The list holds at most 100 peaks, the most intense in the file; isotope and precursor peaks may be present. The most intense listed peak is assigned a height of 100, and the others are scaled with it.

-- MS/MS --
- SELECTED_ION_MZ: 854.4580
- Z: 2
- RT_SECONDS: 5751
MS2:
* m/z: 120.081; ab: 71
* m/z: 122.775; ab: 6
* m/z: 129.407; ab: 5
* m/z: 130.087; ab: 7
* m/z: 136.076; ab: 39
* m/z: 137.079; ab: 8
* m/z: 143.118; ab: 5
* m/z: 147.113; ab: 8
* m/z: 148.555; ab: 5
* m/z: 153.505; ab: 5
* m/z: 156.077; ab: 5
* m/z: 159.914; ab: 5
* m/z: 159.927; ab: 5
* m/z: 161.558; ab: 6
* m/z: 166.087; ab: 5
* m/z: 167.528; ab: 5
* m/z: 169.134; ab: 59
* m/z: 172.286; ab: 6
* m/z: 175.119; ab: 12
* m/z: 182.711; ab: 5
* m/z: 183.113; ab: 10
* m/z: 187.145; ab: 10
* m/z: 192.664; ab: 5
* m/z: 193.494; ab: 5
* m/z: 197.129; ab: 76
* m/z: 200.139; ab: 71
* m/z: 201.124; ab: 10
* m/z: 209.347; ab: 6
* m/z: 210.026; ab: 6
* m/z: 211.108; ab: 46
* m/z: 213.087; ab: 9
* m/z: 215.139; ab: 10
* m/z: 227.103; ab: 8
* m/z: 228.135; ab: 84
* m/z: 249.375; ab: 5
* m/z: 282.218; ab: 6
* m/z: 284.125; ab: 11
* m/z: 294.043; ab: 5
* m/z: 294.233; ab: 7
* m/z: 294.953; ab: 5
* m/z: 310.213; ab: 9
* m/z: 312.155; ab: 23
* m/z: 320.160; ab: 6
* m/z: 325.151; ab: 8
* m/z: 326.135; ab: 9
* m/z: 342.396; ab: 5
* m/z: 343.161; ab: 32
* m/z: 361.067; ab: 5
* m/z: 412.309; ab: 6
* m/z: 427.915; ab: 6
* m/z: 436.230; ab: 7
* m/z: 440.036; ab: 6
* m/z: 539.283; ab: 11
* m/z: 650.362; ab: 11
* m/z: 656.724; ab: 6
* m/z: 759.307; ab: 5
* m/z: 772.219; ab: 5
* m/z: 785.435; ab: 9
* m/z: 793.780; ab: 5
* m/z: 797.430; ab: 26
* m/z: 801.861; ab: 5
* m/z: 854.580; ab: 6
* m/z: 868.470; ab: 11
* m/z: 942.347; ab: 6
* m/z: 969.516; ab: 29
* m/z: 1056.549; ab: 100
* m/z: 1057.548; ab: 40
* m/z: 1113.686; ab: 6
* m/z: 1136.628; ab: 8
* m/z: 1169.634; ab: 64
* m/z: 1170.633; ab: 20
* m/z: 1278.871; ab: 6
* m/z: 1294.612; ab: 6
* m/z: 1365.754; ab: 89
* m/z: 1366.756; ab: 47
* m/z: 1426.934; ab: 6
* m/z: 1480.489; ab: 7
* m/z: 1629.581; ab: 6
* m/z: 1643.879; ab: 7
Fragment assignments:
m/z 175.119: y1 +R
m/z 650.362: y6
m/z 797.430: y7 +F
m/z 868.470: y8 +A
m/z 969.516: y9 +T
m/z 1056.549: y10 +S
m/z 1169.634: y11 +I
m/z 1365.754: y13 +PV
m/z 228.135: b2 +NL
m/z 343.161: b3 +D
m/z 539.283: b5 +PV
m/z 211.108: b2-17
m/z 325.151: b3-18
m/z 326.135: b3-17
m/z 200.139: a2
m/z 169.134: internal-PV-28
m/z 183.113: internal-IS-18
m/z 197.129: internal-PV
m/z 201.124: internal-IS
m/z 213.087: internal-DP
m/z 310.213: internal-PVI
m/z 312.155: internal-DPV
m/z 320.160: internal-TAF
m/z 120.081: imm F
m/z 136.076: imm Y
m/z 137.079: imm Y isotope
m/z 1057.548: y10 isotope
m/z 1170.633: y11 isotope
m/z 1366.756: y13 isotope
Best hit: NLDPVISTAFAVAAYR (firm)
Formula: C78H122N20O23 | Explained intensity: 77%

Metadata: Protease: trypsin. MS/MS acquired on Q Exactive.